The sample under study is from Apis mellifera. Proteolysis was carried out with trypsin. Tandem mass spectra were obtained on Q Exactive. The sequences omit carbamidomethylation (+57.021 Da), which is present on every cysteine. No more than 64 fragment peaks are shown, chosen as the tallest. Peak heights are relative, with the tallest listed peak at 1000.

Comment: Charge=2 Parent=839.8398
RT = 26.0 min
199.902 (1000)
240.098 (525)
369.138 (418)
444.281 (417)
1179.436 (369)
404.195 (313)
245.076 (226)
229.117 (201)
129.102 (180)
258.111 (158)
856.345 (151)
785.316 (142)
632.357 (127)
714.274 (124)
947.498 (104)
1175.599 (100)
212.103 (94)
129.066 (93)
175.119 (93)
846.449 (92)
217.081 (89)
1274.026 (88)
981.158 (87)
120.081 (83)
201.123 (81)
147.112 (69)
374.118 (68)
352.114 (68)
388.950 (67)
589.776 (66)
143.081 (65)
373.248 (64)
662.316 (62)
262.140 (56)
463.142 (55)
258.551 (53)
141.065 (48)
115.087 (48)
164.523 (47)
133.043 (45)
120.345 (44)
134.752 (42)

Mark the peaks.
129.102 -> y1-H2O; 133.043 -> imm C(cam); 147.112 -> y1; 240.098 -> b2-H2O; 258.111 -> b2; 262.140 -> y2; 369.138 -> b3-H2O; 463.142 -> internal CAAC; 714.274 -> y5; 785.316 -> y6; 856.345 -> y7; 1179.436 -> y9

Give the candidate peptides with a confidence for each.
EQEIYCAACYEDK
How sure: 0.99
Lower-ranked matches: none found
Likely also present: IDEEDETDVSTPSLK, 2+, precursor 839.39. Ions: 229.117 -> b2; 444.281 -> y4; 632.357 -> y6; 846.449 -> y8; 947.498 -> y9